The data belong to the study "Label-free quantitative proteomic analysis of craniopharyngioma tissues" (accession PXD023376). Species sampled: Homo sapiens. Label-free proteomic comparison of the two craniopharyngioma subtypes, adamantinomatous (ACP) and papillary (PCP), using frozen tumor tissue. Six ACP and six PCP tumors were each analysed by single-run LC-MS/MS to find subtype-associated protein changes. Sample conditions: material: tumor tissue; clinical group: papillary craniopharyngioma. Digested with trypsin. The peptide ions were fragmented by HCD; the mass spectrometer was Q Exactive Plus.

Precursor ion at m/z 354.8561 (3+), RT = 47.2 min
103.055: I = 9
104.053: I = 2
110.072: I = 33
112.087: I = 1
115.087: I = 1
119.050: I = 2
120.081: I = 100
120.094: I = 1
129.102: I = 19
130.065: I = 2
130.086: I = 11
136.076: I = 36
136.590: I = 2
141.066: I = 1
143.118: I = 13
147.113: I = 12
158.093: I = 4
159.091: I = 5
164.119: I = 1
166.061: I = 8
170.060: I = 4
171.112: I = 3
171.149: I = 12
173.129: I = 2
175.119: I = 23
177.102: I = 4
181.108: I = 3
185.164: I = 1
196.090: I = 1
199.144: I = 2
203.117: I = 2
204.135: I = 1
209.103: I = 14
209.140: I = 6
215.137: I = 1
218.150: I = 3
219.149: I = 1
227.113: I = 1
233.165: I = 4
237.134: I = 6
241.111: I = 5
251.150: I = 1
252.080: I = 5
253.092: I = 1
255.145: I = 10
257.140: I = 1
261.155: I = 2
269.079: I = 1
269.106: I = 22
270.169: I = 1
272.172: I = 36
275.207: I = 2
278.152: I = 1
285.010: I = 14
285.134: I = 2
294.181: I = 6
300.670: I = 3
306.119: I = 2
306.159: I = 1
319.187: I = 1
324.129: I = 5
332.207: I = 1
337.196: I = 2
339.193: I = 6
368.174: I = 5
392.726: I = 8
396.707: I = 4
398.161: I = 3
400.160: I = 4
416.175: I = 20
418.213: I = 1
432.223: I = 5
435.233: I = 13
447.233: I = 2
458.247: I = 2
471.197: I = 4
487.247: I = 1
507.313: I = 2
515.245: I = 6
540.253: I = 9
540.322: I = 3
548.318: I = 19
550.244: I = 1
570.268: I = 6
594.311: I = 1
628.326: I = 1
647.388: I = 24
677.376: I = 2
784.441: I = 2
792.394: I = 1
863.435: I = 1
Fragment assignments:
  175.119 y(1)
  272.172 y(2)
  136.590 y(2)++
  435.233 y(3)
  548.318 y(4)
  647.388 y(5)
  784.441 y(6)
  392.726 y(6)++
  458.247 y(7)++
  416.175 b(3)
  515.245 b(4)
  628.326 b(5)
  158.093 y(1)-NH3
  255.145 y(2)-NH3
  418.213 y(3)-NH3
  398.161 b(3)-H2O
  487.247 a(4)
  209.140 internal-HV-CO
  237.134 internal-HV
  241.111 internal-MH-CO
  269.106 internal-MH
  368.174 internal-MHV
  104.053 imm. M
  110.072 imm. H
  112.087 imm. R-NH3
  120.081 imm. F
  136.076 imm. Y
Sequence: FMHVLYPR
Estimated probability: 99%
Theoretical neutral mass: 1061.5481 Da
Bond coverage: 7 of 7
Source protein: Protein YIPF6 (YIPF6, Q96EC8)
Position in protein: 73-80
Organism: Homo sapiens
Precursor neutral mass: 1061.546 Da
Order not fixed by the main ion series: none